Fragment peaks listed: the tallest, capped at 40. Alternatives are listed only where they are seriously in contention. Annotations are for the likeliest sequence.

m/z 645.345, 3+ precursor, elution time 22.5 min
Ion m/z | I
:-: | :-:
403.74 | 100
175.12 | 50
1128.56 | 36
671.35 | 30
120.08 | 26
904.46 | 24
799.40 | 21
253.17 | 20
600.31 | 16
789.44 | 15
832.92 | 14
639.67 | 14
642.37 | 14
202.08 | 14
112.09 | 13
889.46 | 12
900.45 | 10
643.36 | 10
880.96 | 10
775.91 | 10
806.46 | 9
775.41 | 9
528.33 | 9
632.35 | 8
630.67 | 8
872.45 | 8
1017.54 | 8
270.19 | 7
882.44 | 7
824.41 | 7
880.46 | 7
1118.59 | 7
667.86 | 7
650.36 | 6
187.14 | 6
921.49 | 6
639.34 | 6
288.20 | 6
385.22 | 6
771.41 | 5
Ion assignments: 112.09 -> imm R-NH3, 120.08 -> imm F, 175.12 -> y1, 253.17 -> b2-NH3, 270.19 -> b2, 385.22 -> b3, 403.74 -> y6²⁺, 528.33 -> y4-NH3, 600.31 -> b5, 632.35 -> y10²⁺, 639.34 -> prec-H2O³⁺, 639.67 -> prec-NH3³⁺, 642.37 -> y5-NH3, 643.36 -> a6, 667.86 -> y11²⁺, 671.35 -> b6, 771.41 -> a7, 775.41 -> y13²⁺, 775.91 -> y13²⁺+i, 789.44 -> y6-NH3, 799.40 -> b7, 806.46 -> y6, 824.41 -> y14-NH3²⁺, 832.92 -> y14²⁺, 872.45 -> a8, 880.46 -> b15²⁺, 880.96 -> b15²⁺+i, 882.44 -> b8-H2O, 900.45 -> b8, 904.46 -> y7-NH3, 921.49 -> y7, 1017.54 -> y8-NH3, 1118.59 -> y9-NH3, 1128.56 -> b10
Best hit: LRDNTAQTLDFNTLRR
Posterior probability: 99%
Elemental formula: C81H136N28O27; Matched intensity: 91%; Bonds covered: 9 of 15; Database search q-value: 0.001; Protein: T9SS type A sorting domain-containing protein (EU348_20210, A0A411DSN7); Position in protein: 370-385; Neutral mass: 1933.013 Da

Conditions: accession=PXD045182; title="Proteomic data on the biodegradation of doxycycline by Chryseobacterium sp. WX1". Organism of origin: Chryseobacterium sp. P567. A doxycycline-degrading bacterium, Chryseobacterium sp. WX1, was studied to understand the molecular basis of doxycycline degradation. Cells were grown in triplicate in degradation medium with or without doxycycline (50 mg/L) for 24 h, and proteomes were compared by TMT-labelled quantitative proteomics, with the pooled TMT sample fractionated into 14 runs. Conditions of this sample: strain: WX1; material: cells; time: 24 h; medium: doxycycline degradation medium. Peptides were produced with trypsin as the protease. Instrument: Orbitrap Exploris 480 (fragmentation by HCD).